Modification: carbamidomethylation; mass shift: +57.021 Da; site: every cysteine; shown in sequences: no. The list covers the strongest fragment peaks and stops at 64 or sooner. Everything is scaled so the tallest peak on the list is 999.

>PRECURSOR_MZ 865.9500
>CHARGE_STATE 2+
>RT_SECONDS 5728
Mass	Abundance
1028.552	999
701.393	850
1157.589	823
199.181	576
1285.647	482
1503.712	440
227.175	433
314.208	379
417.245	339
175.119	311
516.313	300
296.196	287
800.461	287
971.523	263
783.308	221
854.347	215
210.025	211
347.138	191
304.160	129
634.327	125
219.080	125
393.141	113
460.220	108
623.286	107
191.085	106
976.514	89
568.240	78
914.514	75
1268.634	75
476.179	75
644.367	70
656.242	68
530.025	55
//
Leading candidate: IISMQEGGNVGQVLER at M+1 90%
Mods: none
Calculated mass: 1728.8829 Da
Matched intensity: 85%
Cleavages seen: 13 of 15
Measured neutral mass: 1729.885 Da (M+1 peak)
Fragment assignments:
y1 175.119
internal-SM-CO 191.085
a2 199.181
internal-SM 219.080
b2 227.175
b3-H2O 296.196
y2 304.160
b3 314.208
internal-SMQ 347.138
y3 417.245
internal-ISMQ 460.220
internal-SMQE 476.179
y4 516.313
y12-H2O++ 634.327
y5 644.367
y6 701.393
y7 800.461
y9 971.523
y10 1028.552
y11 1157.589
y12 1285.647
y14 1503.712

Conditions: Origin (species): Caenorhabditis elegans. Conditions of this sample: material: whole worms; extract: tryptic digest of worm lysate. enzyme=trypsin. Measured on Q Exactive.